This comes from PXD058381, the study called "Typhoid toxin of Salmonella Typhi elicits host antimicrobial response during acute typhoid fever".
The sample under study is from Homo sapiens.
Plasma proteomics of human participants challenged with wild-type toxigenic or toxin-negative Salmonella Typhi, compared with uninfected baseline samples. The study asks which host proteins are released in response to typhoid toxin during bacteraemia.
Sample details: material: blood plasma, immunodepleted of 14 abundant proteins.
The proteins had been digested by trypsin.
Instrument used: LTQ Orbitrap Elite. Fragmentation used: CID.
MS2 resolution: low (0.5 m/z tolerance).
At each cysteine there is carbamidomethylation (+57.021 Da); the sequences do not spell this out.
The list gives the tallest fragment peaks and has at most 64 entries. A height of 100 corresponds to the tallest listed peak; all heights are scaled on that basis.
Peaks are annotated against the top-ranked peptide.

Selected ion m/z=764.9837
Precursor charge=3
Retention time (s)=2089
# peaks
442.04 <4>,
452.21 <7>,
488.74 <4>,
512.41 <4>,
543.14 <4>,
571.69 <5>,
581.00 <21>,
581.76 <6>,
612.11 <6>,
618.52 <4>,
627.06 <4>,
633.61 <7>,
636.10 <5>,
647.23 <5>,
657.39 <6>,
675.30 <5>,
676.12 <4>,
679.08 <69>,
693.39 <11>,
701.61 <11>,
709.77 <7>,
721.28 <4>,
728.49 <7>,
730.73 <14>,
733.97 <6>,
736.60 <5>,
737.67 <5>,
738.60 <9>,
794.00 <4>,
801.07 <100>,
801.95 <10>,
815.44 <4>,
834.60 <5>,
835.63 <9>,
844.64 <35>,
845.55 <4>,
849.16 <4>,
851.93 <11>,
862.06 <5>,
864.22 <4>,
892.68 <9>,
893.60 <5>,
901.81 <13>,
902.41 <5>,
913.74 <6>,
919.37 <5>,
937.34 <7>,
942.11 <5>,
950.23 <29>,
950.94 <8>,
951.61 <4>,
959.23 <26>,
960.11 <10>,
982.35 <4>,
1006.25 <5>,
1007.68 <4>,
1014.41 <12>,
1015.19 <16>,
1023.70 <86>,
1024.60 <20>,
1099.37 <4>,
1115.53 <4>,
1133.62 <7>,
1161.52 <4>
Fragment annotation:
mz,ion
581.00,y10++
679.08,y12++
801.07,y14++
844.64,y15++
901.81,y16++
693.39,b6+
937.34,b8+
1133.62,b10+
835.63,y15-H2O++
892.68,y16-H2O++
1023.70,y9+ or b18++
Best candidate: (fo)-SCESNSPFPVHPGTAECCTK, probability 25%; SCES(fo)NSPFPVHPGTAECCTK, probability 10%; other, probability 65%